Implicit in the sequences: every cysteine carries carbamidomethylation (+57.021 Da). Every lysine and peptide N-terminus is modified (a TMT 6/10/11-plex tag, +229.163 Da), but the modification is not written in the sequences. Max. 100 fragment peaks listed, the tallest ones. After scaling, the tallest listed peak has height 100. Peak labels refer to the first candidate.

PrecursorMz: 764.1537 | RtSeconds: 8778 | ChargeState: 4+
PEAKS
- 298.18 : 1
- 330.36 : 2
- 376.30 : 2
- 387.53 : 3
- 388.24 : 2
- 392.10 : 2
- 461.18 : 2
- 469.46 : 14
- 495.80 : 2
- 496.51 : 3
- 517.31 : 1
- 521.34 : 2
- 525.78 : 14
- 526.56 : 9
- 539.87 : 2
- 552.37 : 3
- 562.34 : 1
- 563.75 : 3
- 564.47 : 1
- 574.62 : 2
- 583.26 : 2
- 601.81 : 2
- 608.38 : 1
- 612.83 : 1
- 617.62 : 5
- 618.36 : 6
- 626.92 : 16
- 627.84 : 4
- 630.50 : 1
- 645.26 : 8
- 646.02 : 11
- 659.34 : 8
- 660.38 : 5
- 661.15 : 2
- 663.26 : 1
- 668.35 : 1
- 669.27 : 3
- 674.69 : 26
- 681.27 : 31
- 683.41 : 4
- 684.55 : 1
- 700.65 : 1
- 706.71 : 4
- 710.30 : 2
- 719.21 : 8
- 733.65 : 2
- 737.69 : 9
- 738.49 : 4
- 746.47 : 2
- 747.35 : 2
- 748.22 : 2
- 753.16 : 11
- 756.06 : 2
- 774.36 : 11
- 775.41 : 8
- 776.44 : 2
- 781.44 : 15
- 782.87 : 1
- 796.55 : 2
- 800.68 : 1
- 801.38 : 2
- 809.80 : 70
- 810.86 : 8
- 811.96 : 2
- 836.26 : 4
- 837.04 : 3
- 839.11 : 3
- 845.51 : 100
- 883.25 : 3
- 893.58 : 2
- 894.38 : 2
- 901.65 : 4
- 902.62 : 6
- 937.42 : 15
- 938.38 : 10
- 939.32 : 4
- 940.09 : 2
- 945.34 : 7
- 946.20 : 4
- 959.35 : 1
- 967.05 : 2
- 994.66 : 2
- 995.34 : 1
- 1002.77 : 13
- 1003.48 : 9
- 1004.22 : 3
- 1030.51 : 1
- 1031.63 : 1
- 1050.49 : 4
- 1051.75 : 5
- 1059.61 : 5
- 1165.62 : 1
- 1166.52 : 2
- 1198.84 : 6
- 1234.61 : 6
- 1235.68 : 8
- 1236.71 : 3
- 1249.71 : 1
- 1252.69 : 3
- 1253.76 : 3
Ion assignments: y3 (659.34), y9^2 (681.27), y10^2 (737.69), y12^2 (809.80), y14^2 (901.65), y16^2 (1002.77), b4 (645.26), b5 (774.36), b6 (937.42), b6^2 (469.46), b7 (1050.49), b7^2 (525.78), b9 (1252.69), b9^2 (626.92), b12^2 (747.35), b9-18 (1234.61), a2 (388.24), b6 13C (938.38), b9 13C (1253.76)
Top hit: GETQEYIDSIAGSIAWLGHHPWK
Conf.: very strong, 99%
Not ruled out: -
Mods: only the fixed ones; Molecular formula: C135[13C]8H211N33[15N]2O39; Precursor mass error: +1.5 ppm; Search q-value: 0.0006; Organism: Paratrimastix pyriformis; Order not shown by the fragments: G1-Q4, D8-S9, I10-A11, A15-H20, P21-K23

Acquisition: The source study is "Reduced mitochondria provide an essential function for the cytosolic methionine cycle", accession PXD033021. Species: Paratrimastix pyriformis. Experimental condition: material: cells; tmt channels: differential centrifugation subcellular fractions (LOPIT). Protein digestion was performed with trypsin. The instrument was Orbitrap Fusion, and the fragmentation method was CID. Fragments were measured at unit resolution, so match them within 0.5 m/z.